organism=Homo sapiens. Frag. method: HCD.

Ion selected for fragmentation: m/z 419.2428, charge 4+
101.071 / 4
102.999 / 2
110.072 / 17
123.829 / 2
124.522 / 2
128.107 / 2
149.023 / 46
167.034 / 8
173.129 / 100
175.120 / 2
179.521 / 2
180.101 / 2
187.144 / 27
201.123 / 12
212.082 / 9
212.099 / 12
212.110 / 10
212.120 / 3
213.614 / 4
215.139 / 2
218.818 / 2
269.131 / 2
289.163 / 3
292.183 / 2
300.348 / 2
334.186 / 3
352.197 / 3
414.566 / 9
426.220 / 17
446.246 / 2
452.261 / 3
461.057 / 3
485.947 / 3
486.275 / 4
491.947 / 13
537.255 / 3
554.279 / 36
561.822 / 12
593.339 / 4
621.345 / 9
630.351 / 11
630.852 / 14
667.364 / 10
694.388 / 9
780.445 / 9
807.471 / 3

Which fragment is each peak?
y1 +R 175.12, y2 +N 289.16, y3 +H 426.22, y3++ 213.61, y4 +Q 554.28, y5 +I 667.36, y5++ 334.19, y6 +L 780.45, y9++ +TIQ 561.82, y10++ +H 630.35, y12+++ +TI 491.95, b2 +SL 201.12, y4-NH3 537.26, y4-NH3++ 269.13, y7-NH3++ 446.25, y10-H2O++ 621.35, a2 173.13, int. LT-CO 187.14, int. LT 215.14, int. TIH 352.20, immonium Q 101.07, immonium H 110.07, y10++ M+1 630.85

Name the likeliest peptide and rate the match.
SLTIHTIQLIQHNR (confidence 99%)

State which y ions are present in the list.
y1, y2, y3, y4, y5, y6, y9, y10 and y12.

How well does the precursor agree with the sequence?
Expected m/z 419.2416; deviation +2.9 ppm.